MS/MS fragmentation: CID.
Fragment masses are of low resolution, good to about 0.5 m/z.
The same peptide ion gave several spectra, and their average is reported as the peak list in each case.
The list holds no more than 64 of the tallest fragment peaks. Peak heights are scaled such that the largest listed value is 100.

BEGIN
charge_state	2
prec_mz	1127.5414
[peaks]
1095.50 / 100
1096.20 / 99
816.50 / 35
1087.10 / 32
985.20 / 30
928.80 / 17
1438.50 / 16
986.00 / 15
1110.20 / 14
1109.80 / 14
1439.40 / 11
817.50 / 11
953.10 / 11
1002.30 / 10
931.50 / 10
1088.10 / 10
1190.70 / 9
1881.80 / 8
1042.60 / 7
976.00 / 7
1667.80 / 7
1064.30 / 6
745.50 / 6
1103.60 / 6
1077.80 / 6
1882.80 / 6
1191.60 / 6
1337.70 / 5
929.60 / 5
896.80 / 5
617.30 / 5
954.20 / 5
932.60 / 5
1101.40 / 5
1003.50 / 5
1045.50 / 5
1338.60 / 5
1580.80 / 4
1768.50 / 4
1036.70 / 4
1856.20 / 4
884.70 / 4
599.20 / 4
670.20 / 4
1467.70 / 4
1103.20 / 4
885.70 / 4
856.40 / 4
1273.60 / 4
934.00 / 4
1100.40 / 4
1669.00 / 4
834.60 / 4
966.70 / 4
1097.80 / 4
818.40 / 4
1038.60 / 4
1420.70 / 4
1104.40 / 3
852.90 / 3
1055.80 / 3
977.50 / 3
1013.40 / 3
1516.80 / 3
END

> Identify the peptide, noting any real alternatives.
IGDISTSNEM(ox)STADAKEDLIK
Posterior probability: 99%

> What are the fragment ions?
{"y(5)": 617.30, "y(6)": 745.50, "y(7)": 816.50, "y(7) M+1": 817.50, "y(17) 2+": 928.80, "y(8)": 931.50, "y(8) M+1": 932.60, "y(18) 2+": 985.20, "y(19) 2+": 1042.60, "y(10)": 1103.60, "y(10) M+1": 1104.40, "y(11)": 1190.70, "y(11) M+1": 1191.60, "y(12)": 1337.70, "y(12) M+1": 1338.60, "b(14)-H2O": 1420.70, "b(14)": 1438.50, "b(14) M+1": 1439.40, "y(14)": 1580.80, "y(15)": 1667.80, "y(15) M+1": 1669.00, "b(18)": 1881.80, "b(18) M+1": 1882.80}

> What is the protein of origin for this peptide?
Uncharacterized protein YahO (yahO, P75694), residues 40 to 60.

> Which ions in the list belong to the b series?
b14 and b18.

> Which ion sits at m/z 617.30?
m/z 617.30: y(5), the last 5 residues (EDLIK), charge 1+.

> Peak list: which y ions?
y5, y6, y7, y8, y10, y11, y12, y14, y15, y17, y18 and y19.